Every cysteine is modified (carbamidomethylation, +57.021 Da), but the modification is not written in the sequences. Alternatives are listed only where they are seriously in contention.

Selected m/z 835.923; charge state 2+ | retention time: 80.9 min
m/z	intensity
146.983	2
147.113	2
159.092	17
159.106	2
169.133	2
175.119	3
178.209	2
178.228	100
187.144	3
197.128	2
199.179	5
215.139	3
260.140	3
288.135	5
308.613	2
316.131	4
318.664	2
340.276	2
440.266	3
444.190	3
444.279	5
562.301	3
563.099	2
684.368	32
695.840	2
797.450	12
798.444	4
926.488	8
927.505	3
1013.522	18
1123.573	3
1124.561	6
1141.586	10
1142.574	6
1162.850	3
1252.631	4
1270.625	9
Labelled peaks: y6 (684.368), y7 +L (797.450), y8 +E (926.488), y9 +S (1013.522), y10 +Q (1141.586), b2 +LT (215.139), b11 (1270.625), y10-H2O (1123.573), y10-NH3 (1124.561), b2-H2O (197.128), b11-H2O (1252.631), a2 (187.144), int. TW-CO (260.140), int. TW (288.135), int. WE (316.131), int. WEQ (444.190), immonium W (159.092)
Best candidate: LTWEQSELPVSRPE (confidence 99%)
Chemical formula: C74H115N19O25
Intensity explained: 47%
Cleavages seen: 7 of 13
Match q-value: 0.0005
Measured neutral mass: 1669.831 Da
Cleavage: one end was not made by the enzyme
Order taken from the database: L1-T2, W3-E4, P9-S11, R12-E14

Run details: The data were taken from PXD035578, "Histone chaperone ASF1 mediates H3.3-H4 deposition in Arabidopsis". Taxonomy: Arabidopsis thaliana. Sample details: strain: Col-0; method: IP-MS, 140 min gradient, Orbitrap. enzyme=trypsin. Fragmentation was done with HCD.